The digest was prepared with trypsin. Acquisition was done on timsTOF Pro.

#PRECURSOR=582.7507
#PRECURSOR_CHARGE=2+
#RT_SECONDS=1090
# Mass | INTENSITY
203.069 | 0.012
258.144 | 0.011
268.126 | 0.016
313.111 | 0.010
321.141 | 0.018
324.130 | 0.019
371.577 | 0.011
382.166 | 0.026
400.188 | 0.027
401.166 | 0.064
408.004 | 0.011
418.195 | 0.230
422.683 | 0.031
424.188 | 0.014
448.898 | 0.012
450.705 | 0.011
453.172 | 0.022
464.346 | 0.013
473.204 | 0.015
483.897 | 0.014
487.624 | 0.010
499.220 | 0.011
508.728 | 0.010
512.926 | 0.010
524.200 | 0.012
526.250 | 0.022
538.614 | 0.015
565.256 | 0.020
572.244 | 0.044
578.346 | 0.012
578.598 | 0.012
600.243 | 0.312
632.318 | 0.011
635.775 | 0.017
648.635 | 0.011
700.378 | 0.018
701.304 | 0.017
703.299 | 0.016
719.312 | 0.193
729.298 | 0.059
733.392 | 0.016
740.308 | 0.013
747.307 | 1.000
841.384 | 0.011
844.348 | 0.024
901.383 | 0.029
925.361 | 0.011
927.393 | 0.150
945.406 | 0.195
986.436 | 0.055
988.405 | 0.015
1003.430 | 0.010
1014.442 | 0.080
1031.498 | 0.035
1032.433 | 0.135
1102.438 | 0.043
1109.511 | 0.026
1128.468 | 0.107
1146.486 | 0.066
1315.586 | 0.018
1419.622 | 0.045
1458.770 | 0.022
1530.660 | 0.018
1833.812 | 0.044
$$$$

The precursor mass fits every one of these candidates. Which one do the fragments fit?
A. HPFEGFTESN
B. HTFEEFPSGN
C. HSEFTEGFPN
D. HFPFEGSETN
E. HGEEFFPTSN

Which one? E, HGEEFFPTSN. Matching the b and y ions to the spectrum gives 3 for A, 1 for B, 1 for C, 1 for D and 13 for E.

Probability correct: 0.99
Marked peaks: 747.31 (b6); 600.24 (b5); 418.20 (y4); 945.41 (b8); 719.31 (a6); 927.39 (b8-18); 1032.43 (b9); 1014.44 (b9-18); 401.17 (y4-17); 729.30 (b6-18); 572.24 (a5); 422.68 (b7^2+); 400.19 (y4-18); 844.35 (b7); 453.17 (b4); 565.26 (y5); 324.13 (b3); 321.14 (y3); 473.20 (b8^2+); 424.19 (int EFF); 203.07 (y2-17); 841.38 (y7)